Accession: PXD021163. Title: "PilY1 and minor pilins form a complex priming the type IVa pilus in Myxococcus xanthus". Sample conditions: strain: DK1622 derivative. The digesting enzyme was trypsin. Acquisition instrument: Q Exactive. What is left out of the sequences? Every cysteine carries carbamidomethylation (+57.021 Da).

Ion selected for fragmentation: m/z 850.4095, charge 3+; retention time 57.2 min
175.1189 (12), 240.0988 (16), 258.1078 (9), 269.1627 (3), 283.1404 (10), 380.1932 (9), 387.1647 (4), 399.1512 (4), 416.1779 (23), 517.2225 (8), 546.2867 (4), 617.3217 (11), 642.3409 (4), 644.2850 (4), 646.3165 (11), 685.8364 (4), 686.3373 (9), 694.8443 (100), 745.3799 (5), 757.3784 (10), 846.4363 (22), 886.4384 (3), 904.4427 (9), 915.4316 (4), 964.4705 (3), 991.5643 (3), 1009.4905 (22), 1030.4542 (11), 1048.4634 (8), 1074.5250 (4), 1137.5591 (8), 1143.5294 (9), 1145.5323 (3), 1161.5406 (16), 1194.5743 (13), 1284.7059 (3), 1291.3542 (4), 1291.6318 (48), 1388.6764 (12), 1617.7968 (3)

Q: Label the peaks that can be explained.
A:
y1 +R: 175.1189
y4 +ELE: 546.2867
y5 +A: 617.3217
y6 +Q: 745.3799
y7 +T: 846.4363
y8 +Y: 1009.4905
y9 +Q: 1137.5591
y10 +G: 1194.5743
y11 +P: 1291.6318
y11++: 646.3165
y12 +P: 1388.6764
y12++: 694.8443
b2 +EQ: 258.1078
b9: 1048.4634
b10 +L: 1161.5406
y12-H2O++: 685.8364
y12-NH3++: 686.3373
b2-H2O: 240.0988
b3-H2O: 387.1647
b8-H2O: 915.4316
b9-H2O: 1030.4542
b10-H2O: 1143.5294
int(PGQ): 283.1404
int(PPGQ): 380.1932

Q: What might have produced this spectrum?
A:
- EQFDGKEVDLPPGQYTQAELER (confidence 0.99)

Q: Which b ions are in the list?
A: b2, b9 and b10.

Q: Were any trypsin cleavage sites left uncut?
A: It contains 1, located after K6.

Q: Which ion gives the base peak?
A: mz=694.8443; ion=y12++; description=the last 12 residues (PPGQYTQAELER), charge 2+